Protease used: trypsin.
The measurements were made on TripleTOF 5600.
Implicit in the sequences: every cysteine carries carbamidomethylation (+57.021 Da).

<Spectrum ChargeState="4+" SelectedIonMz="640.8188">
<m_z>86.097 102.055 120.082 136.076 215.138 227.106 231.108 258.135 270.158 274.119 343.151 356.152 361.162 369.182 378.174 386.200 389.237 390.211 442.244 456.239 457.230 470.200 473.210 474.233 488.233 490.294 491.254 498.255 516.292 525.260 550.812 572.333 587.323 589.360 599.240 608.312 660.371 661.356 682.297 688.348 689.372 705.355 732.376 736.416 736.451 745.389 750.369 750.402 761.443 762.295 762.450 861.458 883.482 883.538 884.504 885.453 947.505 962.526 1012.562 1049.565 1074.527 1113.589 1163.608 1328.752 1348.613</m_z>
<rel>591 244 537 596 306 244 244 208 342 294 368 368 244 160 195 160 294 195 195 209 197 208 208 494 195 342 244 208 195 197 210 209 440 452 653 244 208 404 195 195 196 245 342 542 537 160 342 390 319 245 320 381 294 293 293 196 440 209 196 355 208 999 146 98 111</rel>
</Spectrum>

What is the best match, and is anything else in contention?
LCSIIYPEENEVTEFFVTLEK 0.99

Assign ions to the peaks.
mz,ion
86.097,imm. L/I
102.055,imm. E
120.082,imm. F
136.076,imm. Y
274.119,b2
389.237,y3
442.244,y7(2+)
474.233,b4
490.294,y4
498.255,y8-17(2+)
572.333,y5-17
587.323,b5
589.360,y5
732.376,b6-18
736.416,y6
750.369,b6
883.482,y7
1113.589,y9
1348.613,b11

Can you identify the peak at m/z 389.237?
m/z 389.237: y3, the last 3 residues (LEK), charge 1+.

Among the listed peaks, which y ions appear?
y3, y4, y5, y6, y7 and y9.